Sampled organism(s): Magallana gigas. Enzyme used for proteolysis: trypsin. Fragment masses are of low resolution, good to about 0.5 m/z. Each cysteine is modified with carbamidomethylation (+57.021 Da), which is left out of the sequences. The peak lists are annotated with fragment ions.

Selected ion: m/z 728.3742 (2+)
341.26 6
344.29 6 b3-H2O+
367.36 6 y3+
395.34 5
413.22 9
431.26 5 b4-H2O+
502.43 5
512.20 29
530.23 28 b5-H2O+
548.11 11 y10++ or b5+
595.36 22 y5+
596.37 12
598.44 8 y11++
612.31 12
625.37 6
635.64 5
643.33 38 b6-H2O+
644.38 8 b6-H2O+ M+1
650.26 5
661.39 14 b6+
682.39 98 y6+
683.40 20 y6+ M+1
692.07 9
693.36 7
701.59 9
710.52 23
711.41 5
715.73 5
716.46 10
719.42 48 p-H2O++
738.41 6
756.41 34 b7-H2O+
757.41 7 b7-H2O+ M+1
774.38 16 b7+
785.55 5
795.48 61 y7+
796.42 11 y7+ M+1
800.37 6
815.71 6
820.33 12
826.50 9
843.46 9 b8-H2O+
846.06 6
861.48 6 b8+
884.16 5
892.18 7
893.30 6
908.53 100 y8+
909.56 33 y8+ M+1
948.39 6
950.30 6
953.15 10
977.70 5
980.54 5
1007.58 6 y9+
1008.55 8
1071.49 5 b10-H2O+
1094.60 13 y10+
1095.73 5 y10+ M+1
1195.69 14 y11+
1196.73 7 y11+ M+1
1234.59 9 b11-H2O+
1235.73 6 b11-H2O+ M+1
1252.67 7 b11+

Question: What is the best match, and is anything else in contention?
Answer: EMTSVLISDLYGK, confident, 99%